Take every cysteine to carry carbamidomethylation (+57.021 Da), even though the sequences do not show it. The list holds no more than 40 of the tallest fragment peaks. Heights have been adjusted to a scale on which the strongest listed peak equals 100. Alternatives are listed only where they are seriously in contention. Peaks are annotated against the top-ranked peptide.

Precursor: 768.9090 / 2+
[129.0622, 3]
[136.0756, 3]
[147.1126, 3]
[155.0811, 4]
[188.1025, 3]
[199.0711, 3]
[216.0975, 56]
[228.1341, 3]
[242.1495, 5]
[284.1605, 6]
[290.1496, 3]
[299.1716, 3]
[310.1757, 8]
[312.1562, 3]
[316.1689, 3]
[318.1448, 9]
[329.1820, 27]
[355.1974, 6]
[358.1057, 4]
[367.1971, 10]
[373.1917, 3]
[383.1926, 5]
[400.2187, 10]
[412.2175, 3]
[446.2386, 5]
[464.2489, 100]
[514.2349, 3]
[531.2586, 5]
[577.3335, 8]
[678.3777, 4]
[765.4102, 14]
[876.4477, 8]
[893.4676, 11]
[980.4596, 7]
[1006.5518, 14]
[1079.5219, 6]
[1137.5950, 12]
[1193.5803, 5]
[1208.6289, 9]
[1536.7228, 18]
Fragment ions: 147.1126 is y1 | 310.1757 is y2 | 367.1971 is y3 | 464.2489 is y4 | 577.3335 is y5 | 678.3777 is y6 | 765.4102 is y7 | 893.4676 is y8 | 1006.5518 is y9 | 1137.5950 is y10 | 1208.6289 is y11 | 216.0975 is b2 | 329.1820 is b3 | 400.2187 is b4 | 531.2586 is b5 | 446.2386 is y4-18 | 876.4477 is y8-17 | 199.0711 is b2-17 | 312.1562 is b3-17 | 383.1926 is b4-17 | 514.2349 is b5-17 | 188.1025 is a2 | 155.0811 is internal PG | 228.1341 is internal NL | 242.1495 is internal LQ | 299.1716 is internal NLA | 316.1689 is internal LAM | 318.1448 is internal PGY | 373.1917 is internal MLQ | 136.0756 is Imm-Y
Candidates, best first:
* TNLAMLQSTLPGYK (0.99)
Chemical formula: C68H113N17O21S; Monoisotopic mass: 1535.8018 Da; Mass error: +1.1 ppm; Backbone bonds with an ion: 12 of 13; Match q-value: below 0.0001; Observed mass: 1535.803 Da; Stretches of unproven order: T1-N2

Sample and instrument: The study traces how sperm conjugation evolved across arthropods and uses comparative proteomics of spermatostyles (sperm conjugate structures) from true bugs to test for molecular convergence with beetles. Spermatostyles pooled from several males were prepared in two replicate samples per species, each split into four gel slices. Experimental condition: organism: Cuerna striata; material: spermatostyles (pooled from several males); extract: SDS-PAGE gel slice, in-gel tryptic digest; fraction: gel slice 3. Proteins were cut into peptides with trypsin. Instrument of acquisition: Orbitrap Fusion Lumos.